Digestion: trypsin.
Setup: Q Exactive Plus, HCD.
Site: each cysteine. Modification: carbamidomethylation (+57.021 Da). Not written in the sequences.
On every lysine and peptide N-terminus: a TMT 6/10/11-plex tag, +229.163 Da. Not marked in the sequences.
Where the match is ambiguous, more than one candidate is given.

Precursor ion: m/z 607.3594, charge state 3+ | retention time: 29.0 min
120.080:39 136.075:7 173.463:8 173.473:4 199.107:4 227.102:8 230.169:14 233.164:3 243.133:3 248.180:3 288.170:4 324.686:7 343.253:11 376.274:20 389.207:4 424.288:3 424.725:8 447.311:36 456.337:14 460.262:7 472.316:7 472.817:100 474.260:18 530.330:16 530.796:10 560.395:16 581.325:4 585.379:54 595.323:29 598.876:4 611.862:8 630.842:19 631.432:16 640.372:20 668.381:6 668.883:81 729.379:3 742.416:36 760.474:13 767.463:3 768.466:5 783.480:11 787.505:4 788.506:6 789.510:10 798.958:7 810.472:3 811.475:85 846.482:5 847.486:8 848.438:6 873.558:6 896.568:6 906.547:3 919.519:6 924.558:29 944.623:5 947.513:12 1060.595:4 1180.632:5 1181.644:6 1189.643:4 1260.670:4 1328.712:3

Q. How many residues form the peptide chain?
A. Number of residues: 12.

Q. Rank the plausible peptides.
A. RFDEAVLEAIAK
Confidence: 99%

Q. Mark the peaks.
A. 376.27 -> y1 +K, 447.31 -> y2 +A, 560.40 -> y3 +I, 631.43 -> y4 +A, 760.47 -> y5 +E, 873.56 -> y6 +L, 324.69 -> b3²⁺ +RFD, 389.21 -> b4²⁺ +E, 848.44 -> b5 +A, 424.73 -> b5²⁺, 947.51 -> b6 +V, 474.26 -> b6²⁺, 1060.60 -> b7 +L, 530.80 -> b7²⁺, 1189.64 -> b8 +E, 595.32 -> b8²⁺, 1260.67 -> b9 +A, 630.84 -> b9²⁺, 919.52 -> a6, 120.08 -> imm F, 230.17 -> intact tag

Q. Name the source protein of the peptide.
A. Isocitrate lyase (CTHT_0062350, G0SE42, Chaetomium thermophilum), residues 316 to 327.

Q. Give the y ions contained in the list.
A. y1, y2, y3, y4, y5 and y6.

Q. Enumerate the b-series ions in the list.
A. b3, b4, b5, b6, b7, b8 and b9.